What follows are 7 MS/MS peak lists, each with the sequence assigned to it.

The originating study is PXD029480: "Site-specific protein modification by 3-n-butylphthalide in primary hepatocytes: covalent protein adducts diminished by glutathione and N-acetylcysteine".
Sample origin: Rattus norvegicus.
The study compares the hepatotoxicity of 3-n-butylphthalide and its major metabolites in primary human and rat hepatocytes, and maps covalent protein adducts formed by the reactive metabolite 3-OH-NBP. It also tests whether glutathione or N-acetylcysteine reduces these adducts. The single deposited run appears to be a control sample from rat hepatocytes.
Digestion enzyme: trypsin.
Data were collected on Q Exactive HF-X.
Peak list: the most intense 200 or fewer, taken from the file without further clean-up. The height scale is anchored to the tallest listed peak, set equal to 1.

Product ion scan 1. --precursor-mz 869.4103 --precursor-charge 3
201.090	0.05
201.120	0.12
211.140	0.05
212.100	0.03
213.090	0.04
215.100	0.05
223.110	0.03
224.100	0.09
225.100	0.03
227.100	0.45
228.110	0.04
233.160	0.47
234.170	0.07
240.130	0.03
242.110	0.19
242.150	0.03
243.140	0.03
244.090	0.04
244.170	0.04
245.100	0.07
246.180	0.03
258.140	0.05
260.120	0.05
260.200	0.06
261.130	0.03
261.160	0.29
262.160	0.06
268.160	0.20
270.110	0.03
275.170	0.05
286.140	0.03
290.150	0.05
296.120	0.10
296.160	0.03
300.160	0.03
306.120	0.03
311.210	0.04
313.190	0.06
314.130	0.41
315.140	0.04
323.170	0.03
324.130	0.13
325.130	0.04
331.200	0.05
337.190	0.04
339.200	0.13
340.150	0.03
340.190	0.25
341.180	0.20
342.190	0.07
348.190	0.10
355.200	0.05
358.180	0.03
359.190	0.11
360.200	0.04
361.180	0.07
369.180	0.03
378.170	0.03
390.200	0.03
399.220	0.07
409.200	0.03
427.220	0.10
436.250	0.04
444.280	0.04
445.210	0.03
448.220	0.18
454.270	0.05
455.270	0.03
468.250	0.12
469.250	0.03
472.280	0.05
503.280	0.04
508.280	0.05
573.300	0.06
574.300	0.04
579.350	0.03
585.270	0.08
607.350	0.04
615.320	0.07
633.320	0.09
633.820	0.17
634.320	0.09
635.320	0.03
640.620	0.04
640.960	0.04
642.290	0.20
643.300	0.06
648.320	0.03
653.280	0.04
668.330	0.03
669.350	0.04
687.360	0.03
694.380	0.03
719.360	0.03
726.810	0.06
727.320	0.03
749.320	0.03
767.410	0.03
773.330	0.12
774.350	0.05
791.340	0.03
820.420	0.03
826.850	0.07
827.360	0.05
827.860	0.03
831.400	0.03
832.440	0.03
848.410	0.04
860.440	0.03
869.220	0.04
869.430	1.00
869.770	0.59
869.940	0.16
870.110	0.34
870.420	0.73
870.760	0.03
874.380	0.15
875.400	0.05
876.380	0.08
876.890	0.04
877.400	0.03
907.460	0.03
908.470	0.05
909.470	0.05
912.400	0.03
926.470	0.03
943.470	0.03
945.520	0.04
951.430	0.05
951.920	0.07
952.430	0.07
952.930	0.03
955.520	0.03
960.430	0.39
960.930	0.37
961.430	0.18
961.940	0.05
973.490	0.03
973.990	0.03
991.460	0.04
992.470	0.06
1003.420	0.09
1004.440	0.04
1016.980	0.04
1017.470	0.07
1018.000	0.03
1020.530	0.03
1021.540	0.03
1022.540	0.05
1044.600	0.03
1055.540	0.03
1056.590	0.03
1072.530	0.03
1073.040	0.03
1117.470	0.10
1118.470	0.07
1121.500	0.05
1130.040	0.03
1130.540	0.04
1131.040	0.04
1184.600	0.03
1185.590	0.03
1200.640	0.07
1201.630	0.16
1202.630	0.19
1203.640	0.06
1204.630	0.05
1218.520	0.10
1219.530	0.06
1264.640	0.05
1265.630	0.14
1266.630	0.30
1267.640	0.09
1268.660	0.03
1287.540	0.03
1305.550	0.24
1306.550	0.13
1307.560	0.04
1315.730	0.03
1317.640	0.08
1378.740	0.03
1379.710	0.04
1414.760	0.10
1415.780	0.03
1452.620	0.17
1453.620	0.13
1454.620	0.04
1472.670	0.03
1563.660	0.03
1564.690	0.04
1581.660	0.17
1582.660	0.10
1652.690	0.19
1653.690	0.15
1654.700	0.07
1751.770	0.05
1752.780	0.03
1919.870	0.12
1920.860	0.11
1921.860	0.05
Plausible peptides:
  FLSPELPAVAEFSTNETMGHSADR (0.99)
Protein match: Trifunctional enzyme subunit beta, mitochondrial (Hadhb, Q60587) | Organism: Rattus norvegicus | Peptide ends: one end was not made by the enzyme
Fragment ions:
- internal AVA, 242.150
- b2, 261.160
- y2, 290.150
- internal PAVA, 339.200
- b3, 348.190
- y3, 361.180
- y7-18(2+), 378.170
- internal LSPE, 427.220
- y4, 448.220
- internal PELPA, 508.280
- y5, 585.270
- y6, 642.290
- y12(2+), 653.280
- b6-18, 669.350
- b6, 687.360
- y13(2+), 726.810
- y7, 773.330
- y14(2+), 791.340
- y15(2+), 826.850
- y8, 874.380
- y16(2+), 876.380
- y18-18(2+), 951.430
- y18-17(2+), 951.920
- y18-17(2+) M+1, 952.430
- y18-17(2+) M+2, 952.930
- y18(2+), 960.430
- y18(2+) M+1, 960.930
- y18(2+) M+2, 961.430
- y18(2+) M+3, 961.940
- y9, 1003.420
- y19(2+), 1016.980
- y10, 1117.470
- y10 M+1, 1118.470
- y21-17(2+), 1121.500
- y21(2+), 1130.040
- y21(2+) M+1, 1130.540
- y21(2+) M+2, 1131.040
- y11, 1218.520
- y11 M+1, 1219.530
- y12-18, 1287.540
- y12, 1305.550
- y12 M+1, 1306.550
- y12 M+2, 1307.560
- y13, 1452.620
- y13 M+1, 1453.620
- y13 M+2, 1454.620
- y14-18, 1563.660
- y14, 1581.660
- y14 M+1, 1582.660
- y15, 1652.690
- y15 M+1, 1653.690
- y15 M+2, 1654.700
- y16, 1751.770
- y16 M+1, 1752.780
- y18, 1919.870
- y18 M+1, 1920.860
- y18 M+2, 1921.860

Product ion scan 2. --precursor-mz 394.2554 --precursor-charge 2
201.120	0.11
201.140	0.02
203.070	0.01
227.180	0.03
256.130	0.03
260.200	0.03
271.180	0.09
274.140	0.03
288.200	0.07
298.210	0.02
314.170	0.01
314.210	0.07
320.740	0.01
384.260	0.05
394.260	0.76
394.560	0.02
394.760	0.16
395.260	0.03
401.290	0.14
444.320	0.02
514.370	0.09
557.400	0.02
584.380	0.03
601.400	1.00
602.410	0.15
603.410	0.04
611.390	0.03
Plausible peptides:
  SVSLLLR (0.98)
Protein match: Albumin (Alb, P02770) | Organism: Rattus norvegicus | Peptide ends: one end was not made by the enzyme
Fragment ions:
- b3-18, 256.130
- y2-17, 271.180
- b3, 274.140
- y2, 288.200
- y3-17, 384.260
- y3, 401.290
- y4, 514.370
- y5-17, 584.380
- y5, 601.400

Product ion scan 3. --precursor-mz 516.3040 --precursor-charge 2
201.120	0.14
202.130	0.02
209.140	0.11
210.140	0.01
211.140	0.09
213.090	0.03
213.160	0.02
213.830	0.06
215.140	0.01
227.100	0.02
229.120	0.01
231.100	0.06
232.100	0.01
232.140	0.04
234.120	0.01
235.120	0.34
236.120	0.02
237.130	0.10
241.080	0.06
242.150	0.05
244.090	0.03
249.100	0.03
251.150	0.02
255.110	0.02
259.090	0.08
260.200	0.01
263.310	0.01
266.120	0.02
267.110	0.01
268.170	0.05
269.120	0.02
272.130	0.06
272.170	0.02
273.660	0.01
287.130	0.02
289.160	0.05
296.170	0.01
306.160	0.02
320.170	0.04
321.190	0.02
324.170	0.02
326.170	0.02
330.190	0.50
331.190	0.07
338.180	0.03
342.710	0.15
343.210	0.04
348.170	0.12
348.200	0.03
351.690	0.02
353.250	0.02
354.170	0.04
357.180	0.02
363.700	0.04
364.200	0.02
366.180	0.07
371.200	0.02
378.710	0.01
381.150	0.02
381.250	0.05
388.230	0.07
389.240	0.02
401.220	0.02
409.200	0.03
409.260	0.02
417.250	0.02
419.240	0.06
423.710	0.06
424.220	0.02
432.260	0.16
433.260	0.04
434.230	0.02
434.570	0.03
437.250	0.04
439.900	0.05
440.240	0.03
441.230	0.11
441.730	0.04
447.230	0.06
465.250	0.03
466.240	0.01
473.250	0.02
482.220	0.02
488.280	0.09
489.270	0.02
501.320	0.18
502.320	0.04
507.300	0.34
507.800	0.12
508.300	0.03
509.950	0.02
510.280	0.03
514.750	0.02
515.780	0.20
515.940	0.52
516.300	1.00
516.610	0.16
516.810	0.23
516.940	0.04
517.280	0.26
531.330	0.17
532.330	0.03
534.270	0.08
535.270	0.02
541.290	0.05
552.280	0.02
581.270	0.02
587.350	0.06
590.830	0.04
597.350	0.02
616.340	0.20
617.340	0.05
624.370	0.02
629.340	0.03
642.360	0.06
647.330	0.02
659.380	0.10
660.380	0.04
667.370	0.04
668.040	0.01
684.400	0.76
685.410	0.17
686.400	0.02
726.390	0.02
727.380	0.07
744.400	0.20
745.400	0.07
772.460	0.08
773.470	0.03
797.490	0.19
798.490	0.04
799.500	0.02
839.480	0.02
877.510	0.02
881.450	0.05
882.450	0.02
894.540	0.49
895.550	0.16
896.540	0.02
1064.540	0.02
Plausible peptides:
  HPLPVALER (0.98)
Protein match: Ornithine aminotransferase, mitochondrial (Oat, P04182) | Organism: Rattus norvegicus | Peptide ends: one end was not made by the enzyme
Fragment ions:
- b2, 235.120
- y2-17, 287.130
- b3-18, 330.190
- b3-18 M+1, 331.190
- y6(2+), 342.710
- y6(2+) M+1, 343.210
- b3, 348.200
- internal LPVA, 381.250
- y3, 417.250
- y4, 488.280
- precursor-18(2+), 507.300
- precursor-18(2+) M+1, 507.800
- precursor-18(2+) M+2, 508.300
- precursor(2+), 516.300
- y5, 587.350
- b6-18, 597.350
- y6-17, 667.370
- y6, 684.400
- y7, 797.490
- y7 M+1, 798.490
- y7 M+2, 799.500
- b8-18, 839.480
- y8-17, 877.510
- y8, 894.540
- y8 M+1, 895.550

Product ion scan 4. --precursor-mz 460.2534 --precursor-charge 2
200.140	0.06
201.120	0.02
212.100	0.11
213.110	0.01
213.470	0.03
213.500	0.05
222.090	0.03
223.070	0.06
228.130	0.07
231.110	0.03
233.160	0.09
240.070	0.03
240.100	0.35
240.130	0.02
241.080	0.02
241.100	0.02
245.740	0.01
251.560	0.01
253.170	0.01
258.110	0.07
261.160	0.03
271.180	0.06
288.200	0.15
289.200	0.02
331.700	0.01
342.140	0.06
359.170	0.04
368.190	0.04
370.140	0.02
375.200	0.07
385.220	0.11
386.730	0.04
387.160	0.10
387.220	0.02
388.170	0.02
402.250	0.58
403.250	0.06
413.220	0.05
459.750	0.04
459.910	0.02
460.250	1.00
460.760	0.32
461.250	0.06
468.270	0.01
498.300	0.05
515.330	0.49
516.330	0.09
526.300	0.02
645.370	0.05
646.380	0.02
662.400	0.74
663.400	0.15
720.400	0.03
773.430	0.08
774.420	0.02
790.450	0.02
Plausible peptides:
  EQFLNIR (0.99)
Protein match: Cytochrome b-c1 complex subunit 2, mitochondrial (Uqcrc2, P32551) | Organism: Rattus norvegicus | Peptide ends: one end was not made by the enzyme
Fragment ions:
- b2-18, 240.100
- b2-17, 241.080
- b2, 258.110
- internal FL, 261.160
- y2-17, 271.180
- y2, 288.200
- y5(2+), 331.700
- internal FLN, 375.200
- y3-17, 385.220
- b3-18, 387.160
- y6-17(2+), 387.220
- y3, 402.250
- y3 M+1, 403.250
- precursor(2+), 460.250
- y4-17, 498.300
- y4, 515.330
- y4 M+1, 516.330
- y5-17, 645.370
- y5, 662.400
- y5 M+1, 663.400
- y6-17, 773.430
- y6, 790.450

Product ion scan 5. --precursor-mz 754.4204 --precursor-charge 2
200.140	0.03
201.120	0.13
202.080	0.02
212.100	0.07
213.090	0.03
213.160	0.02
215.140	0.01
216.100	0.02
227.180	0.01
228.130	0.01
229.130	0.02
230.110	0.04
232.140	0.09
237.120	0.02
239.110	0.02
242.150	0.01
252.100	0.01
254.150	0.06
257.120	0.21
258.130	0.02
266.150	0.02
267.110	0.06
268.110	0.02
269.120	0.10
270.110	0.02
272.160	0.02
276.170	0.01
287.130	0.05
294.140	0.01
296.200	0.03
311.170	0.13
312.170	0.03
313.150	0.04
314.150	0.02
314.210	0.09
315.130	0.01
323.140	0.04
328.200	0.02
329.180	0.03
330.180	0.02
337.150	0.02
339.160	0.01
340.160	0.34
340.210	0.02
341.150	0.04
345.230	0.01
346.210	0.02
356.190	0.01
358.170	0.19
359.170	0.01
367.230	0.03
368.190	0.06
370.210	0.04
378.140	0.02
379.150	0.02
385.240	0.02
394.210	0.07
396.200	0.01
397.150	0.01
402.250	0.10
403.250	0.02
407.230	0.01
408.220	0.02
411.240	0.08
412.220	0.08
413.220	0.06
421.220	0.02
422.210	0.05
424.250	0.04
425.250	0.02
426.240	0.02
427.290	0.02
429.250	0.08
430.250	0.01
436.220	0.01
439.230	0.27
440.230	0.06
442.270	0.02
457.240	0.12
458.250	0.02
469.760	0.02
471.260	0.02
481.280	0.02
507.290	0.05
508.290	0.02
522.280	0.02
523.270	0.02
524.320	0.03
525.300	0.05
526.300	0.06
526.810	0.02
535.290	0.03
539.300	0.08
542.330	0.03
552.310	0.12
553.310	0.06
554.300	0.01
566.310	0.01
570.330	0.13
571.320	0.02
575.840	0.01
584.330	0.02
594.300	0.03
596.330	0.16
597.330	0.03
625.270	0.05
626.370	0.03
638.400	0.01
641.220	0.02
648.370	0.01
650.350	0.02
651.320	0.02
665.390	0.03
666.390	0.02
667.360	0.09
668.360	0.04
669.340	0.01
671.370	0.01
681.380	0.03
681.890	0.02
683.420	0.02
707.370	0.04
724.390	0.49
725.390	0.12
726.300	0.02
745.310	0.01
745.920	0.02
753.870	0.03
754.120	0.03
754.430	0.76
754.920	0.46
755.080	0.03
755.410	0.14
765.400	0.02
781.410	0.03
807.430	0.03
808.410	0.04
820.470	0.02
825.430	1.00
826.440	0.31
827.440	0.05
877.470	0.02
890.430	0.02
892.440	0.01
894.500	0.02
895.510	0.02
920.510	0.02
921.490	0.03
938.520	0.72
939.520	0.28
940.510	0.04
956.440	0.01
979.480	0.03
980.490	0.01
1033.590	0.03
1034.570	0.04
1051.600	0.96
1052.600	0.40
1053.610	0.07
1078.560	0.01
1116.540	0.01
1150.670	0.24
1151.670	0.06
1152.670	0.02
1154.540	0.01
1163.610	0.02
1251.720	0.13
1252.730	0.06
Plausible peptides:
  AGQTVLITGAGHGIGR (0.99)
Protein match: 17-beta-hydroxysteroid dehydrogenase 13 (Hsd17b13, Q5M875) | Organism: Rattus norvegicus | Peptide ends: one end was not made by the enzyme
Fragment ions:
- internal VL, 213.160
- internal IT, 215.140
- a3, 229.130
- y2, 232.140
- b3-18, 239.110
- internal ITG-18, 254.150
- b3, 257.120
- internal ITG, 272.160
- internal QTV-18, 311.170
- internal QTV-18 M+1, 312.170
- internal TVL, 314.210
- y3-17, 328.200
- internal QTV, 329.180
- b4-18, 340.160
- b4-17, 341.150
- y3, 345.230
- b4, 358.170
- b4 M+1, 359.170
- y4, 402.250
- y4 M+1, 403.250
- internal TVLI, 427.290
- b5-18, 439.230
- b5-18 M+1, 440.230
- b5, 457.240
- y10(2+), 469.760
- y5-17, 522.280
- y11(2+), 526.300
- y5, 539.300
- a6, 542.330
- b6-18, 552.310
- b6-18 M+1, 553.310
- b6, 570.330
- y12(2+), 575.840
- y6, 596.330
- y6 M+1, 597.330
- y13(2+), 626.370
- b7-18, 665.390
- b7-18 M+1, 666.390
- y7, 667.360
- y7 M+1, 668.360
- y14-18(2+), 681.380
- y14-17(2+), 681.890
- b7, 683.420
- y8-17, 707.370
- y8, 724.390
- y8 M+1, 725.390
- precursor-17(2+), 745.920
- y9-18, 807.430
- y9-17, 808.410
- y9, 825.430
- y9 M+1, 826.440
- y9 M+2, 827.440
- b10-18, 894.500
- y10-18, 920.510
- y10-17, 921.490
- y10, 938.520
- y10 M+1, 939.520
- y11-18, 1033.590
- y11-17, 1034.570
- y11, 1051.600
- y11 M+1, 1052.600
- y11 M+2, 1053.610
- y12, 1150.670
- y12 M+1, 1151.670
- y12 M+2, 1152.670
- b13, 1163.610
- y13, 1251.720
- y13 M+1, 1252.730

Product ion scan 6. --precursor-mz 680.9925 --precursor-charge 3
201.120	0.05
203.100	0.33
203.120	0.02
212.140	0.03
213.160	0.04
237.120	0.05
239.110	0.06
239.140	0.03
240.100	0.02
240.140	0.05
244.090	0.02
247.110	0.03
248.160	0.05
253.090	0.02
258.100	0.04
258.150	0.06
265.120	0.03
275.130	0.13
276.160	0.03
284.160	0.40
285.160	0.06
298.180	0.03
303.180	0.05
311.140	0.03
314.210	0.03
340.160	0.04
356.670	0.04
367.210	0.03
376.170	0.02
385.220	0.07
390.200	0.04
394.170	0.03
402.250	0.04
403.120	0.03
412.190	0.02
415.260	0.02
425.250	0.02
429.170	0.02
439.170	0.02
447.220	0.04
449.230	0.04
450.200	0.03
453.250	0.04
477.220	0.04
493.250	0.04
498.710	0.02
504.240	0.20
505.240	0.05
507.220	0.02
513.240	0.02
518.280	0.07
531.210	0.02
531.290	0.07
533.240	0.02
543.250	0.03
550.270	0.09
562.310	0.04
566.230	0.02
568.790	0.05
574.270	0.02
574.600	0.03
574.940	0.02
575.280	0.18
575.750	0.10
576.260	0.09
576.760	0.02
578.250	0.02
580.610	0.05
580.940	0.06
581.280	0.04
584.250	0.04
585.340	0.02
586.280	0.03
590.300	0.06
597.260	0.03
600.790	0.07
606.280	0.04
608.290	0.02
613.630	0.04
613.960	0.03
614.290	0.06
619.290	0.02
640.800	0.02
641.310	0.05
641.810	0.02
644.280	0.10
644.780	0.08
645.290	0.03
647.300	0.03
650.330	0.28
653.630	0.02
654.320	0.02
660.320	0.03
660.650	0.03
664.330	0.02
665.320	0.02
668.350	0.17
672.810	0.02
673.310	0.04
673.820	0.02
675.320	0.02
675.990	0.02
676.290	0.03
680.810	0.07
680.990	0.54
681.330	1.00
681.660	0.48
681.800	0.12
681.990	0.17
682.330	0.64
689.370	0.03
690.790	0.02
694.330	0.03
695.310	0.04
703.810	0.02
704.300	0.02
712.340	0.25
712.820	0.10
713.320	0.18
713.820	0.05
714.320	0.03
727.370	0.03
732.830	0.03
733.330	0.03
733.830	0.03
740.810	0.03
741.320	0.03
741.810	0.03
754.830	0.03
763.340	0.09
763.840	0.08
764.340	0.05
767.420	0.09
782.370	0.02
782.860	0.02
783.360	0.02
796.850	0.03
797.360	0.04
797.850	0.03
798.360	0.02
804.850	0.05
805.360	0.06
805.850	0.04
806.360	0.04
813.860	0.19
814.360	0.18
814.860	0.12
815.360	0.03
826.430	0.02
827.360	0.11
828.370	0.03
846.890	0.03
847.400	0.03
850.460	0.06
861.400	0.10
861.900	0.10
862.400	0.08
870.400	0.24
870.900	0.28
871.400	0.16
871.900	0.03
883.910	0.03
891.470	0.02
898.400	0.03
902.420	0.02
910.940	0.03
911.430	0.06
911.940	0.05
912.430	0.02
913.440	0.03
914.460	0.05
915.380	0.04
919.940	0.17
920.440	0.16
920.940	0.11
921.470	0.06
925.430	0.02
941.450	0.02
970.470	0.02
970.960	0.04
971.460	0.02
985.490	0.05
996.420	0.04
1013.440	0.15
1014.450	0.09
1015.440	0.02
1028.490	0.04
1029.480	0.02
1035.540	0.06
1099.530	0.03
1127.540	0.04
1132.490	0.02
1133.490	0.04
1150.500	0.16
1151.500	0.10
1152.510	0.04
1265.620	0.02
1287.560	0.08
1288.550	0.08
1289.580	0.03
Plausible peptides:
  TTVLTTHHHWDHAGGNEK (0.99)
Protein match: Hydroxyacylglutathione hydrolase, mitochondrial (Hagh, O35952) | Organism: Rattus norvegicus | Peptide ends: one end was not made by the enzyme
Fragment ions:
- b2, 203.100
- internal VL, 213.160
- internal NE, 244.090
- y2-18, 258.150
- y2, 276.160
- b3-18, 284.160
- internal TTH, 340.160
- y7(2+), 356.670
- internal THH, 376.170
- y3, 390.200
- b4, 415.260
- internal HWD, 439.170
- y4, 447.220
- internal TTHH, 477.220
- y9-17(2+), 498.710
- y5, 504.240
- y5 M+1, 505.240
- y9(2+), 507.220
- y6, 575.280
- y10(2+), 575.750
- y16(3+), 613.630
- y16(3+) M+1, 613.960
- y16(3+) M+2, 614.290
- y11(2+), 644.280
- y11(2+) M+1, 644.780
- b11(2+), 665.320
- precursor-17(3+), 675.320
- precursor(3+), 680.990
- precursor(3+) M+1, 681.330
- precursor(3+) M+2, 681.660
- precursor(3+) M+3, 681.990
- y7-18, 694.330
- y7-17, 695.310
- y12-18(2+), 703.810
- y12-17(2+), 704.300
- y7, 712.340
- y12(2+), 712.820
- y12(2+) M+1, 713.320
- y12(2+) M+2, 713.820
- y12(2+) M+3, 714.320
- y13-17(2+), 754.830
- y13(2+), 763.340
- y13(2+) M+1, 763.840
- y13(2+) M+2, 764.340
- y14-18(2+), 804.850
- y14-17(2+), 805.360
- y14(2+), 813.860
- y14(2+) M+1, 814.360
- y14(2+) M+2, 814.860
- y14(2+) M+3, 815.360
- y8, 827.360
- y8 M+1, 828.370
- y15-18(2+), 861.400
- y15-18(2+) M+1, 861.900
- y15-18(2+) M+2, 862.400
- y15(2+), 870.400
- y15(2+) M+1, 870.900
- y15(2+) M+2, 871.400
- y15(2+) M+3, 871.900
- b8, 891.470
- y16-18(2+), 910.940
- y16-17(2+), 911.430
- y16(2+), 919.940
- y16(2+) M+1, 920.440
- y16(2+) M+2, 920.940
- y17(2+), 970.470
- y9-17, 996.420
- y9, 1013.440
- y9 M+1, 1014.450
- y10-18, 1132.490
- y10-17, 1133.490
- y10, 1150.500
- y10 M+1, 1151.500
- y10 M+2, 1152.510
- y11, 1287.560

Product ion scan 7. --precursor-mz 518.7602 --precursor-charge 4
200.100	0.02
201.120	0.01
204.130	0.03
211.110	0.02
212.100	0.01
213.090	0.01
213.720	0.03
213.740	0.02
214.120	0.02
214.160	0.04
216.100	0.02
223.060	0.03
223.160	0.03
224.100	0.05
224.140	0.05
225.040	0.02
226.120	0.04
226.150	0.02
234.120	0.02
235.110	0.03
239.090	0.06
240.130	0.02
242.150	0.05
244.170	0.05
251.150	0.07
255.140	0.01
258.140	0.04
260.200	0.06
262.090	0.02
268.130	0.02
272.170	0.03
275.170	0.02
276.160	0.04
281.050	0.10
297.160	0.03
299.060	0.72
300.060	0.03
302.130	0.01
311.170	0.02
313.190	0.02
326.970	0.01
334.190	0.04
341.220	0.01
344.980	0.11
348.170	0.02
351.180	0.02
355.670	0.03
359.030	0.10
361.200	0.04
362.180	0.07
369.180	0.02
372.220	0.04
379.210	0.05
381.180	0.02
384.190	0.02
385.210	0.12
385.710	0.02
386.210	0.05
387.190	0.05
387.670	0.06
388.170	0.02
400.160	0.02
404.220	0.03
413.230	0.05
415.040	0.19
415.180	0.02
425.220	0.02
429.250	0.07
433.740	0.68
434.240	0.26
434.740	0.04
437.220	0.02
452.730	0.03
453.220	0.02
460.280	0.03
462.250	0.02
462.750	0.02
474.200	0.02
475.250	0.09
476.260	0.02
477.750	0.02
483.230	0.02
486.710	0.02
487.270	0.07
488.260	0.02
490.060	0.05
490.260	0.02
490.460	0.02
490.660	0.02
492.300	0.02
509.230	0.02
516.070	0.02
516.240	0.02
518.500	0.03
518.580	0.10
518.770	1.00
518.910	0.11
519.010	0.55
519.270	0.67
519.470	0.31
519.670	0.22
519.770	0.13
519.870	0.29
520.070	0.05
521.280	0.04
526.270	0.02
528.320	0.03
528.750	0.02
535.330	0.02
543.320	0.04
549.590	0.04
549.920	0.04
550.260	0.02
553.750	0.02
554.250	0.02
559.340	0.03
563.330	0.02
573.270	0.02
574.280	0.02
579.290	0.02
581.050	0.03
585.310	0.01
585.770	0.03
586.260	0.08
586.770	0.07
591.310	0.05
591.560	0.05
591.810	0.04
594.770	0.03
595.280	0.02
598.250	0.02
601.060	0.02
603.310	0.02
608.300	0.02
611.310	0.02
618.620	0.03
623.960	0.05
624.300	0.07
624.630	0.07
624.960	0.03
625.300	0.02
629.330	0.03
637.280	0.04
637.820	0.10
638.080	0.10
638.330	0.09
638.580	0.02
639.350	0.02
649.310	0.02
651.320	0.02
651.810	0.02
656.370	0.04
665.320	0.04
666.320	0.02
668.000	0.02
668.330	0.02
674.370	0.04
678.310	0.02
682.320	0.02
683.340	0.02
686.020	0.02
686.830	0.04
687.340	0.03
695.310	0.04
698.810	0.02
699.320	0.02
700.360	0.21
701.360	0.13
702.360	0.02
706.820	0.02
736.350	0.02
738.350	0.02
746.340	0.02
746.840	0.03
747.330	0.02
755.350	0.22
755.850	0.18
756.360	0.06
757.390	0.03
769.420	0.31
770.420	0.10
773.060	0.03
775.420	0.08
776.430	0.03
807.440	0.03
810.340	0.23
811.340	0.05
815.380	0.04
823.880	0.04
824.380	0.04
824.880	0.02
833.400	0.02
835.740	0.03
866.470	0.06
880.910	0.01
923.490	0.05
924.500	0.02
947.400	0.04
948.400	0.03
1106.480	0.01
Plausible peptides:
  ALQLHPDRNPDDPQAQEK (0.99)
Protein match: DnaJ homolog subfamily B member 11 (Dnajb11, Q6TUG0) | Organism: Rattus norvegicus | Peptide ends: one end was not made by the enzyme
Fragment ions:
- y2-18, 258.140
- y2, 276.160
- b8(3+), 311.170
- b3, 313.190
- b7-18(2+), 379.210
- y3-17, 387.190
- y3, 404.220
- y4, 475.250
- y14(3+), 549.590
- y14(3+) M+1, 549.920
- b5, 563.330
- y5-18, 585.310
- y5, 603.310
- b11(2+), 629.330
- y11(2+), 649.310
- b12-17(2+), 678.310
- y6-17, 683.340
- b12(2+), 686.830
- y6, 700.360
- y6 M+1, 701.360
- y6 M+2, 702.360
- y12(2+), 706.820
- y13-18(2+), 746.340
- y13-17(2+), 746.840
- y13(2+), 755.350
- y13(2+) M+1, 755.850
- b7-18, 757.390
- b7, 775.420
- b7 M+1, 776.430
- y7, 815.380
- y14(2+), 823.880
- y14(2+) M+1, 824.380
- y14(2+) M+2, 824.880